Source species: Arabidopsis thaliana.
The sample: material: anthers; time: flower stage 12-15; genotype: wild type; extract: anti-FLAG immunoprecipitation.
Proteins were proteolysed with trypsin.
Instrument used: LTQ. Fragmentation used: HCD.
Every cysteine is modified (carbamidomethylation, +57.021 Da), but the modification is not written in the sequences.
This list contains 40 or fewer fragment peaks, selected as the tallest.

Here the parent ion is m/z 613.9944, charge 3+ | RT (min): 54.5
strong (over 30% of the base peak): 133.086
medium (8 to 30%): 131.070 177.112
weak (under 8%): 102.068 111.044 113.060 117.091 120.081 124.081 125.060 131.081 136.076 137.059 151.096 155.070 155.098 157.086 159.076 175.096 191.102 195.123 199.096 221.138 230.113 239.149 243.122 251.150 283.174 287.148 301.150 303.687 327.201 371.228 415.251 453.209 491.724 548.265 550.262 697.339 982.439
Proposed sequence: HLSDPFGNNLLTVIAGTA
P(correct): 90%
Modified residues: none; Calculated monoisotopic mass: 1838.9527 Da; Precursor mass error: +4.7 ppm; Matched intensity: 11%; Backbone bonds with an ion: 7 of 17; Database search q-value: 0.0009; Neutral mass: 1838.961 Da; Residues the ladder does not order: H1-L2, S3-D4, G7-N9, L11-G16, T17-A18
Fragment annotation: imm F 120.08; y2 191.10; y3-H2O 230.11; b2 251.15; y4-H2O 301.15; b4 453.21; b9^2 491.72; b10^2 548.27; b5 550.26; b6 697.34; b9 982.44